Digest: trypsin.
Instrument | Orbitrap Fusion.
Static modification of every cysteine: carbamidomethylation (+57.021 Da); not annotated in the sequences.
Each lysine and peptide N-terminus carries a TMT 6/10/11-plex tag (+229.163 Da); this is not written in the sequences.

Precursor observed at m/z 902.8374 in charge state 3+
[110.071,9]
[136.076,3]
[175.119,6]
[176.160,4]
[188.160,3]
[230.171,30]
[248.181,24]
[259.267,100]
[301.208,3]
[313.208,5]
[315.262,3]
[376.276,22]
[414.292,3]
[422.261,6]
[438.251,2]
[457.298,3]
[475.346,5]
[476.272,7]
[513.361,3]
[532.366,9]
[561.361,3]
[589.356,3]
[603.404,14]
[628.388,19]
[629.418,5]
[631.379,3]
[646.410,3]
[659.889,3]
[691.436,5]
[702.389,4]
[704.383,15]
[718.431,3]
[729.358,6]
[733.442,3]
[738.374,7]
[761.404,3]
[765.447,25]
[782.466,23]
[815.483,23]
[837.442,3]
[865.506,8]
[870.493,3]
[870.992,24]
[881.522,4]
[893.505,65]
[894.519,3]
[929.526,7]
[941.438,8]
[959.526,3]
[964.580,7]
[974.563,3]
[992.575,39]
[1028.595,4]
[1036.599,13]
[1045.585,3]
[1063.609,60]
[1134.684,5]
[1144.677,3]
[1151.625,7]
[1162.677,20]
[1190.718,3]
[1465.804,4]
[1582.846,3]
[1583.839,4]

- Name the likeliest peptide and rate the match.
  ALVDHQVAVVGM(+15.99)AAAVNPDAGVK (confidence 0.99)

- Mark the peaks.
  110.07 imm. H, 230.17 cleaved tag, 301.21 b1, 376.28 y1, 414.29 b2, 438.25 b6-H2O(2+), 475.35 y2, 513.36 b3, 532.37 y3, 603.40 y4, 628.39 b4, 631.38 b10(2+), 659.89 b11(2+), 718.43 y5, 765.45 b5, 815.48 y6, 865.51 a6, 893.51 b6, 929.53 y7, 964.58 a7, 974.56 b7-H2O, 992.58 b7, 1028.60 y8, 1063.61 b8, 1134.68 a9, 1144.68 b9-H2O, 1162.68 b9, 1465.80 b12

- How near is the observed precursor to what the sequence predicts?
  Compared with the calculated m/z (902.8386), the error amounts to -1.3 ppm.